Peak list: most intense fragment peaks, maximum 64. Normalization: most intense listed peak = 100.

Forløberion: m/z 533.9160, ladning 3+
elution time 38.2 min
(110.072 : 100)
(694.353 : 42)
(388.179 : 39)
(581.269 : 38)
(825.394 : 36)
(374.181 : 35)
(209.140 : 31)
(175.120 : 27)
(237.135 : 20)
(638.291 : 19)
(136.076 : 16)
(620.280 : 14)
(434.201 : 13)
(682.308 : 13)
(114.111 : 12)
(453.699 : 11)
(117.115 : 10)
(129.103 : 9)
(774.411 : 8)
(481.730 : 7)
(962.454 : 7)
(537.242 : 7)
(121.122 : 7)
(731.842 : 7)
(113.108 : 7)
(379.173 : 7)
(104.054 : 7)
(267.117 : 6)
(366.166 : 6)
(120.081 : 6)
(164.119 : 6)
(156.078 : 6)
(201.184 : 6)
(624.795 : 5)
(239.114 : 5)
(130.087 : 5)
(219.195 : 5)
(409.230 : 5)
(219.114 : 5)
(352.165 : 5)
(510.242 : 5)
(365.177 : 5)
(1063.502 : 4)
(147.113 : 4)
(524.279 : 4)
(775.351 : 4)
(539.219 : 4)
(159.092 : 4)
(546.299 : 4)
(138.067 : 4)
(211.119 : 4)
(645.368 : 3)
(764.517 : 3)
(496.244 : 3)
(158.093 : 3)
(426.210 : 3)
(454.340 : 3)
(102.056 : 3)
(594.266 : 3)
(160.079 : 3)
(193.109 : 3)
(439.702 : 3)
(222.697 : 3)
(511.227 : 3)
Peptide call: HVDGQTHMLFGSDR
How sure: 99%
Elemental formula: C67H102N22O22S
Mass error: +0.1 ppm
Matched intensity: 69%
From protein: Glutathione S-transferase kappa 1 (GSTK1, Q9Y2Q3)
Residues: 189-202
Neutral mass: 1598.726 Da
Residues whose order the peaks leave open: G4-Q5, G11-D13
Ion assignments: Imm-H at 110.07, y6 at 694.35, b7++ at 388.18, y5 at 581.27, y7 at 825.39, a2 at 209.14, y1 at 175.12, b2 at 237.14, b6 at 638.29, b6-H2O at 620.28, y4 at 434.20, y12++ at 682.31, b8++ at 453.70, y8++ at 481.73, y8 at 962.45, b5 at 537.24, y13++ at 731.84, b7-H2O++ at 379.17, Imm-M at 104.05, Imm-F at 120.08, y11++ at 624.80, internal TH at 239.11, b3 at 352.17, b9++ at 510.24, y9 at 1063.50, b7 at 775.35, internal TH-CO at 211.12, y1-NH3 at 158.09

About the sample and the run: Biological source: Homo sapiens. Recorded for this sample: material: kidney tissue; method: LC-MS/MS, Q Exactive HF. Fragmentation mode: HCD.